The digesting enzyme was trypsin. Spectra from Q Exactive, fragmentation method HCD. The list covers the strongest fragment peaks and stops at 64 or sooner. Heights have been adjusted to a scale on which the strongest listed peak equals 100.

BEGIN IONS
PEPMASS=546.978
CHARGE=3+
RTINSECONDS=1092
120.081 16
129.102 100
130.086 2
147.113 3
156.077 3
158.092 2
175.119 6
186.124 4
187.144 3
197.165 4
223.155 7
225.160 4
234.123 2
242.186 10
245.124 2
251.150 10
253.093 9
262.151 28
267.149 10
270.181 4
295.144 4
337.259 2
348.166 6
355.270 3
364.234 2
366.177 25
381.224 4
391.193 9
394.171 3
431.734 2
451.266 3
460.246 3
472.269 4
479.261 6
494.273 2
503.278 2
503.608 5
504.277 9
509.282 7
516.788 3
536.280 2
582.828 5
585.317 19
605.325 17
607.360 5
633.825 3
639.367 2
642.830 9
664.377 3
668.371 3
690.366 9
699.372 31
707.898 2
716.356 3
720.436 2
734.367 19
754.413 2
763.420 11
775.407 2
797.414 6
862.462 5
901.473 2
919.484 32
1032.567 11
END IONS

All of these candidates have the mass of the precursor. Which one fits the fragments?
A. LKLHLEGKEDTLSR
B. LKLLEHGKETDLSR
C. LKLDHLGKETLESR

Option: C; peptide: LKLDHLGKETLESR. For the b and y ions, the match counts are 7 for A, 7 for B and 20 for C.

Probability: 99%
Labelled peaks:
- 158.092: y1-NH3
- 175.119: y1
- 186.124: GK internal
- 223.155: HL-CO internal
- 225.160: b2-NH3
- 242.186: b2
- 245.124: y2-NH3
- 251.150: HL internal
- 253.093: DH internal
- 262.151: y2
- 337.259: b3-H2O
- 355.270: b3
- 366.177: LDH internal
- 391.193: y3
- 431.734: y7++
- 460.246: y8++
- 479.261: LDHL internal
- 494.273: KLDH internal
- 504.277: y4
- 509.282: y13+++
- 516.788: y9++
- 585.317: y10++
- 605.325: y5
- 607.360: b5
- 633.825: y11-H2O++
- 642.830: y11++
- 690.366: y12-H2O++
- 699.372: y12++
- 716.356: y6-H2O
- 720.436: b6
- 734.367: y6
- 754.413: y13-H2O++
- 763.420: y13++
- 862.462: y7
- 901.473: y8-H2O
- 919.484: y8
- 1032.567: y9